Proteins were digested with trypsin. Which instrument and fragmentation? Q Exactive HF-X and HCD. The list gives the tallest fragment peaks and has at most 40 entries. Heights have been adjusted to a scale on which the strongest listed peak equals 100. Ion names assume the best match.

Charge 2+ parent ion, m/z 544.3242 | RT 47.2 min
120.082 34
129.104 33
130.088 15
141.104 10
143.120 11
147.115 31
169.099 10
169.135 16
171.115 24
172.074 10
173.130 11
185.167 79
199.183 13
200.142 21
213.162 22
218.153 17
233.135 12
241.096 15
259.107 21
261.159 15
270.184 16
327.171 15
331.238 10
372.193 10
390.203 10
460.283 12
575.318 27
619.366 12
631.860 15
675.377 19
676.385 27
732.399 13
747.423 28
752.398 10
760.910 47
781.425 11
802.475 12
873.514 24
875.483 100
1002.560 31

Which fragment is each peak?
mz,ion
619.37,y5
676.39,y6
747.42,y7
875.48,y9
213.16,b2
270.18,b3
185.17,a2
120.08,F immonium

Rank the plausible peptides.
VIGAAGPSFLR (99%)
Likely also present: IGNSLFEADKVELAK [z=3] - y1 147.12, b2 171.12, y2 218.15, y3 331.24, b4 372.19, y4 460.28, y7 802.48, y8 873.51, y9 1002.56